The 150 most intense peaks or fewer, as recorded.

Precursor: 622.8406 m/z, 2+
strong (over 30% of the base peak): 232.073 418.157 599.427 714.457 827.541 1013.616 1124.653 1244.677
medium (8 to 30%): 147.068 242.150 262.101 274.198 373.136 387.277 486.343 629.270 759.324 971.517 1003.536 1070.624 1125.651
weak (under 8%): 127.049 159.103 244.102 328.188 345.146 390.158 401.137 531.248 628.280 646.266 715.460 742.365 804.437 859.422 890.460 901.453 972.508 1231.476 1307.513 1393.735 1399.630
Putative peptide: C[Propionamide]GWLDLVIVR
Match confidence: 0.90
Formula: C57H93N15O14S; Mass error: -6.5 ppm; Share of listed intensity explained: 62%; Bond coverage: 8 of 9; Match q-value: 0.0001; Neutral mass: 1243.667 Da
Assigned peaks:
| m/z | ion |
|---|---|
| 387.28 | y3+ |
| 486.34 | y4+ |
| 599.43 | y5+ |
| 714.46 | y6+ |
| 827.54 | y7+ |
| 1013.62 | y8+ |
| 1070.62 | y9+ |
| 232.07 | b2+ |
| 418.16 | b3+ |
| 531.25 | b4+ |
| 646.27 | b5+ |
| 971.52 | b8+ |
| 390.16 | a3+ |
| 328.19 | int. DLV |
| 715.46 | y6+ isotope |

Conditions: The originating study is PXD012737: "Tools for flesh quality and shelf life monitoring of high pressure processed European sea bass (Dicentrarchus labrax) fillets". The sample is from Dicentrarchus labrax. Sample details: run type: pooled QC. The digest was prepared with trypsin. Acquisition was done on TripleTOF 5600.